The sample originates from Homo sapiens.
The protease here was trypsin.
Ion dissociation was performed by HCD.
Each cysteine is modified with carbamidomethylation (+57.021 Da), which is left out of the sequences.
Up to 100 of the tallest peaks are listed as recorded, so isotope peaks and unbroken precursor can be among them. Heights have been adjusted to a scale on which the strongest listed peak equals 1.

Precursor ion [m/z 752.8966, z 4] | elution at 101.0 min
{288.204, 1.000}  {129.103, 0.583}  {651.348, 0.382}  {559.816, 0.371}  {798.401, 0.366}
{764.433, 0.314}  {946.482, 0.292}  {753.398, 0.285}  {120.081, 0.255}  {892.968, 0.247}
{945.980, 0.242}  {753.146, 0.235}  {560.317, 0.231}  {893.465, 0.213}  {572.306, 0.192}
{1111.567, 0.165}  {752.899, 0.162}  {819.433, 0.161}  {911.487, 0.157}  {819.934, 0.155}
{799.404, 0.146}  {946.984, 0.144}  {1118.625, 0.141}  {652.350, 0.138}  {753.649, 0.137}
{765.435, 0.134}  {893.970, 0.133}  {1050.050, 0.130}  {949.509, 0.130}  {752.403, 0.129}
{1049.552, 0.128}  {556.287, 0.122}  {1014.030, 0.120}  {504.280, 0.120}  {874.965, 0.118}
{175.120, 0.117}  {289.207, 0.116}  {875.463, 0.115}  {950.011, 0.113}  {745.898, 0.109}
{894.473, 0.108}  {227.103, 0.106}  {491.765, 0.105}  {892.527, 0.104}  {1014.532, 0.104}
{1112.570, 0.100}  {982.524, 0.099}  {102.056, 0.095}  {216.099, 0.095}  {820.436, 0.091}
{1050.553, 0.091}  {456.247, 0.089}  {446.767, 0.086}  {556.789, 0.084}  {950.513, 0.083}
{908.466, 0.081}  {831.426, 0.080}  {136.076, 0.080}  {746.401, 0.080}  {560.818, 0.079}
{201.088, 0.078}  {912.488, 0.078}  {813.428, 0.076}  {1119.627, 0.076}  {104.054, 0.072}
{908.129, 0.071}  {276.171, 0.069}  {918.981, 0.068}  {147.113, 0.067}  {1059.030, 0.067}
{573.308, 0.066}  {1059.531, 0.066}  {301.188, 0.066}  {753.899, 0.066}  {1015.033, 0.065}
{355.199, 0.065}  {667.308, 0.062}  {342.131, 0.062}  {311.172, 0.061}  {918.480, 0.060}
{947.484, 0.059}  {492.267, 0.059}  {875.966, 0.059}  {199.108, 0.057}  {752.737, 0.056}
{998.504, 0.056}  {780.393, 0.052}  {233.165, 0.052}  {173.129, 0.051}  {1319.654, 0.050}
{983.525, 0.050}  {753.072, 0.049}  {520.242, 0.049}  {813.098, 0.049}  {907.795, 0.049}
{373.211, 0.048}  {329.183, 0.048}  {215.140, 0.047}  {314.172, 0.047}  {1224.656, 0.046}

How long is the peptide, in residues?
It has 26 residues.

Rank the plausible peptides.
AGSLKDPEIAELFFKEDPEKLFTDLR (0.99)

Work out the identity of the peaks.
288.204 y2; 651.348 y5; 559.816 y9^2+; 798.401 b8; 764.433 y6; 946.482 b17^2+ isotope; 753.398 precursor^4+ 2nd isotope; 120.081 immonium F; 892.968 y14^2+; 945.980 b17^2+; 753.146 precursor^4+ isotope; 560.317 y9^2+ isotope; 893.465 y14^2+ isotope; 572.306 b6; 1111.567 b11; 752.899 precursor^4+; 819.433 y13^2+; 911.487 b9; 819.934 y13^2+ isotope; 799.404 b8 isotope; 946.984 b17^2+ 2nd isotope; 1118.625 y9; 652.350 y5 isotope; 753.649 precursor^4+ 3rd isotope; 765.435 y6 isotope; 893.970 y14^2+ 2nd isotope; 1050.050 y17^2+ isotope; 949.509 y15^2+; 1049.552 y17^2+; 556.287 b11^2+; 1014.030 y16^2+; 504.280 y4; 175.120 y1; 289.207 y2 isotope; 950.011 y15^2+ isotope; 745.898 y12^2+; 894.473 y14^2+ 3rd isotope; 227.103 int. PE; 491.765 b10^2+; 892.527 y7; 1014.532 y16^2+ isotope; 1112.570 b11 isotope; 982.524 b10; 102.056 immonium E; 216.099 b3; 820.436 y13^2+ 2nd isotope; 1050.553 y17^2+ 2nd isotope; 456.247 b9^2+; 446.767 y7^2+; 556.789 b11^2+ isotope; 950.513 y15^2+ 2nd isotope; 908.466 b24^3+ 2nd isotope; 746.401 y12^2+ isotope; 560.818 y9^2+ 2nd isotope; 201.088 int. AE; 912.488 b9 isotope; 813.428 y20^3+ isotope; 1119.627 y9 isotope; 908.129 b24^3+ isotope; 276.171 int. FK; 1059.030 b19^2+; 573.308 b6 isotope; 1059.531 b19^2+ isotope; 301.188 a4; 1015.033 y16^2+ 2nd isotope; 355.199 int. PEK; 342.131 int. DPE; 311.172 b4-18; 947.484 b17^2+ 3rd isotope; 492.267 b10^2+ isotope; 199.108 int. PE-28; 780.393 b8-18; 983.525 b10 isotope; 520.242 int. FKED; 813.098 y20^3+; 907.795 b24^3+; 329.183 b4; 314.172 int. EIA; 1224.656 b12

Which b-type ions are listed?
b3, b4, b6, b8, b9, b10, b11, b12, b17, b19 and b24.

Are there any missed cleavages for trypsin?
Total missed: 3 (after K5, K15 and K20).

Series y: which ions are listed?
y1, y2, y4, y5, y6, y7, y9, y12, y13, y14, y15, y16, y17 and y20.